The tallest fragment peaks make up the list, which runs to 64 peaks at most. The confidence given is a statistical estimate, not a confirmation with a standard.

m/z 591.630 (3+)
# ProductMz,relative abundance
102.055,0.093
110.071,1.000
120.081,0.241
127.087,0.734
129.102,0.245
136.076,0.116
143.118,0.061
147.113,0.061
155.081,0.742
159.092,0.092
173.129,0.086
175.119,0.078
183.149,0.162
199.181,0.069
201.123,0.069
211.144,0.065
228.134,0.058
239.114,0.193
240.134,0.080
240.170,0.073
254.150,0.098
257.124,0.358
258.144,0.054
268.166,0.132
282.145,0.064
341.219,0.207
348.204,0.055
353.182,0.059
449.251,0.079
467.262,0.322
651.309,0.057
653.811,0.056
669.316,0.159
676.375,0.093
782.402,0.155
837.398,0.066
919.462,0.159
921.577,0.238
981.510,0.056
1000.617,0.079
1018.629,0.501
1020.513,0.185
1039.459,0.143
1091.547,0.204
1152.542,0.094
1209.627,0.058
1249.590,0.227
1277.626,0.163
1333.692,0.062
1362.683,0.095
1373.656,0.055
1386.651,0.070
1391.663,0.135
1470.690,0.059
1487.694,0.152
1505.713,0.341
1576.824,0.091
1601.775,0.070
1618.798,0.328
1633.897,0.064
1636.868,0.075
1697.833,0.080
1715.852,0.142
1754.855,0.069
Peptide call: GPLNNWATHLSDPLHT
P(correct): 0.99
Modified residues: none
Elemental formula: C79H117N23O24
Bonds covered: 12 of 15
Precursor neutral mass: 1771.868 Da
Termini: one end was not made by the enzyme
Stretches of unproven order: S11-D12, P13-L14, H15-T16
Fragment ions: 257.124 is y2, 467.262 is y4, 669.316 is y6, 782.402 is y7, 919.462 is y8, 1020.513 is y9, 1091.547 is y10, 1277.626 is y11, 1391.663 is y12, 1505.713 is y13, 1618.798 is y14, 1715.852 is y15, 155.081 is b2, 268.166 is b3, 653.811 is b12^2+, 102.055 is y1-H2O, 239.114 is y2-H2O, 449.251 is y4-H2O, 651.309 is y6-H2O, 1373.656 is y12-H2O, 1487.694 is y13-H2O, 1601.775 is y14-NH3, 1697.833 is y15-H2O, 1386.651 is b13-NH3, 127.087 is a2, 240.170 is a3, 173.129 is int(LS-CO), 183.149 is int(PL-CO), 201.123 is int(LS), 211.144 is int(PL), 228.134 is int(LN), 348.204 is int(PLH), 110.071 is Imm-H, 159.092 is Imm-W

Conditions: Sample organism: Nicotiana benthamiana. Conditions of this sample: material: leaf nuclear fractions and isolated Cajal bodies; extract: fluorescence-activated sorted nuclei and particles, crosslink reversed; method: label-free, Orbitrap Exploris 480, top20 HCD; pooled peak list. Protease for the digest: trypsin. Where isotope peaks gave a fragment's charge, it was converted to its singly charged m/z.